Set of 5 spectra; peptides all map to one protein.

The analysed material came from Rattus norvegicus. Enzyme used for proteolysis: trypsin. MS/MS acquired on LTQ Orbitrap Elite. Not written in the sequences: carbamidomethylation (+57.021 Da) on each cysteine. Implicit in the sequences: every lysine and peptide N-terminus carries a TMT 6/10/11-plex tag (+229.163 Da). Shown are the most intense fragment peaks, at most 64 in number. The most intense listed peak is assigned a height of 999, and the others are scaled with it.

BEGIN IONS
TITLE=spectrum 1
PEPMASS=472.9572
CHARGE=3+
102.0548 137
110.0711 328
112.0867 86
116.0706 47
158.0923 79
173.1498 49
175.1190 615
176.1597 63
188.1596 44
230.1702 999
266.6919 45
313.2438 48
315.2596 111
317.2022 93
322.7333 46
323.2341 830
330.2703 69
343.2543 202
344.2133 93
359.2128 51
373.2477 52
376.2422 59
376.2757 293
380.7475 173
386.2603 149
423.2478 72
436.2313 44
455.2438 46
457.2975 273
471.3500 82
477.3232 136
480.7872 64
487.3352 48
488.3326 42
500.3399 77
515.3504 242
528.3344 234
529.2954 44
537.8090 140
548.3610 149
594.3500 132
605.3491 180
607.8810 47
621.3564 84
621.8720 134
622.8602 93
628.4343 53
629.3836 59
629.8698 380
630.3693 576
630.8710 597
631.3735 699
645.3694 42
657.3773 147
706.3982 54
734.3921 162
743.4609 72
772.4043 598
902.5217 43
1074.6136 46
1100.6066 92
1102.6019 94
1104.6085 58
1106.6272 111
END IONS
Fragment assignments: 175.12 y1, 266.69 y2^2+, 323.23 y3^2+, 380.75 y4^2+, 480.79 y6^2+, 1074.61 y7, 537.81 y7^2+, 343.25 b1, 457.30 b2, 528.33 b3, 657.38 b4, 772.40 b5, 621.87 b7^2+, 158.09 y1-NH3, 515.35 y2-NH3, 628.43 y3-NH3, 743.46 y4-NH3, 529.30 y7-NH3^2+, 315.26 a1, 500.34 a3, 629.38 a4, 102.05 imm(E), 112.09 imm(R-NH3), 230.17 cleaved tag
Peptide matches: {"LNAEDIKR": 0.99}

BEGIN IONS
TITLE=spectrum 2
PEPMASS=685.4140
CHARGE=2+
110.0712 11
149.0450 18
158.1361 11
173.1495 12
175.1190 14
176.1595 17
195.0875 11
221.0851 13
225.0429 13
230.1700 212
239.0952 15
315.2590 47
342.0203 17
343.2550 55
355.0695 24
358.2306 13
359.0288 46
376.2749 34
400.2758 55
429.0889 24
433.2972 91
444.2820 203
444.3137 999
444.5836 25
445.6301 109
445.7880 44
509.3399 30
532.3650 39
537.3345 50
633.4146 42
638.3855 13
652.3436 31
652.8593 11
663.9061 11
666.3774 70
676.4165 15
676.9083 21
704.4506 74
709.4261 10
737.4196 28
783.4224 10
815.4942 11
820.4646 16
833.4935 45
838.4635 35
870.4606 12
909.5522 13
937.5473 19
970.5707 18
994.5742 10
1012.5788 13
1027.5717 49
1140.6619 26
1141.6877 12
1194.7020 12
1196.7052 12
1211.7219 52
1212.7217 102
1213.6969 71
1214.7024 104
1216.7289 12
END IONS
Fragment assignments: 376.27 y1, 433.30 y2, 532.37 y3, 633.41 y4, 704.45 y5, 833.49 y6, 1027.57 y8, 343.26 b1, 400.28 b2, 537.33 b3, 666.38 b4, 737.42 b5, 838.46 b6, 315.26 a1, 509.34 a3, 638.39 a4, 110.07 imm(H), 230.17 cleaved tag
Peptide matches: {"LGHEATVGK": 0.99}

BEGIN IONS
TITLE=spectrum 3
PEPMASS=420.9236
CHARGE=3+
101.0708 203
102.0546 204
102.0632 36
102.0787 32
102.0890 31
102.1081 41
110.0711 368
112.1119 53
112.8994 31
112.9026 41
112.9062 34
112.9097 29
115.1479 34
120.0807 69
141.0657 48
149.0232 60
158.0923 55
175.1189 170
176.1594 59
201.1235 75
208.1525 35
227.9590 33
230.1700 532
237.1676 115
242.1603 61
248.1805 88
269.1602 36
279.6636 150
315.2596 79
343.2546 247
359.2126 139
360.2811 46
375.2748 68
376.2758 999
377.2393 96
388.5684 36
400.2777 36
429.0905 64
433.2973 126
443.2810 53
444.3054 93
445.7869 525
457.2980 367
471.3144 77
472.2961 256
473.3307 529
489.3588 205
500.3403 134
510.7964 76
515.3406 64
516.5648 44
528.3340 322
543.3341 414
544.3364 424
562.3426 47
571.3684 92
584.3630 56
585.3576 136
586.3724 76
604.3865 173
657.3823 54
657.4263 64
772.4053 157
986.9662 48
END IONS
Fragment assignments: 376.28 y1, 489.36 y2, 604.39 y3, 343.25 b1, 457.30 b2, 528.33 b3, 657.38 b4, 772.41 b5, 586.37 y3-H2O, 315.26 a1, 500.34 a3, 102.05 imm(E), 230.17 cleaved tag
Peptide matches: {"LNAEDIK": 0.98}

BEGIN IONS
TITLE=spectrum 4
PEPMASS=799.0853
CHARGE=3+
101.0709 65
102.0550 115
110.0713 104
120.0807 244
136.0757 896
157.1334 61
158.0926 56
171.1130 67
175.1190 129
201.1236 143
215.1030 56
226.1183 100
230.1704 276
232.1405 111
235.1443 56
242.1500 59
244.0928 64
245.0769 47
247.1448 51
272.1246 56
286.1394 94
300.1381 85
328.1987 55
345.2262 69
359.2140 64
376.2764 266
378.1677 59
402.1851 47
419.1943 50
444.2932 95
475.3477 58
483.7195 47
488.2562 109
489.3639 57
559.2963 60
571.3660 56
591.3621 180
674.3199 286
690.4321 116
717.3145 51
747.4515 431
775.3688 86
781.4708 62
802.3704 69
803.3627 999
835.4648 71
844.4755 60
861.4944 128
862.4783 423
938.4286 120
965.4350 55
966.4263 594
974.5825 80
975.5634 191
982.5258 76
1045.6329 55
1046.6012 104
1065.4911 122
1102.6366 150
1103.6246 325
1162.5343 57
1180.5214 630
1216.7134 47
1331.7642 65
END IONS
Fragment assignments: 175.12 y1, 232.14 y2, 345.23 y3, 444.29 y4, 591.36 y5, 690.43 y6, 747.45 y7, 861.49 y8, 974.58 y9, 1102.64 y11, 359.21 b1, 488.26 b2, 559.30 b3, 674.32 b4, 803.36 b5, 966.43 b6, 1065.49 b7, 1180.52 b8, 158.09 y1-NH3, 328.20 y3-NH3, 844.48 y8-NH3, 775.37 a5, 938.43 a6, 171.11 int IG, 215.10 int VD, 242.15 int IGA, 245.08 int DE, 247.14 int VF, 286.14 int DIG, 378.17 int YVD, 102.06 imm(E), 120.08 imm(F), 136.08 imm(Y), 230.17 cleaved tag
Peptide matches: {"EEADEYVDIGALNGVFVLGR": 0.99}

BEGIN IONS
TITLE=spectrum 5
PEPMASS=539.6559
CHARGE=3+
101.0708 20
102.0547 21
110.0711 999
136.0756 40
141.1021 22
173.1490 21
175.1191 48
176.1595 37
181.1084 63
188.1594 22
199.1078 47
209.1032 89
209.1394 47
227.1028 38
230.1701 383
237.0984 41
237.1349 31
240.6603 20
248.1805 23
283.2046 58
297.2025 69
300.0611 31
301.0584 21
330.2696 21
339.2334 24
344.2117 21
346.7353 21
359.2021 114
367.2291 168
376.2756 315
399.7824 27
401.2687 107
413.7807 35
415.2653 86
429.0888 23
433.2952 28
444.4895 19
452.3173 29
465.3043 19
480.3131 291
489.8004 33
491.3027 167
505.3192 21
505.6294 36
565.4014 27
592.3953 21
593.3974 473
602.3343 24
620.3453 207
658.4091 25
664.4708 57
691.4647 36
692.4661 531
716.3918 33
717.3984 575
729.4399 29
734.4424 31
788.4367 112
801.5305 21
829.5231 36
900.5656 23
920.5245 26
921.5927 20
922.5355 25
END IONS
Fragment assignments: 376.28 y1, 491.30 y2, 620.35 y3, 717.40 y4, 359.20 y4^2+, 788.44 y5, 367.23 b1, 480.31 b2, 240.66 b2^2+, 593.40 b3, 297.20 b3^2+, 692.47 b4, 346.74 b4^2+, 829.52 b5, 415.27 b5^2+, 900.57 b6, 602.33 y3-H2O, 339.23 a1, 452.32 a2, 565.40 a3, 664.47 a4, 801.53 a5, 181.11 int HA-CO, 199.11 int PE-CO, 209.10 int HA, 209.14 int VH-CO, 227.10 int PE, 237.13 int VH, 102.05 imm(E), 110.07 imm(H), 230.17 cleaved tag
Peptide matches: {"HLLVHAPEDK": 0.99}

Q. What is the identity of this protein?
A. ATP-citrate synthase (Acly, P16638).

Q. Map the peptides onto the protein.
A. LGHEATVGK (89-97), LNAEDIK (160-166), LNAEDIKR (160-167), HLLVHAPEDK (168-177), EEADEYVDIGALNGVFVLGR (1045-1064).

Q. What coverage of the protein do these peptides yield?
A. Together they cover 47 out of 1100 residues (4%).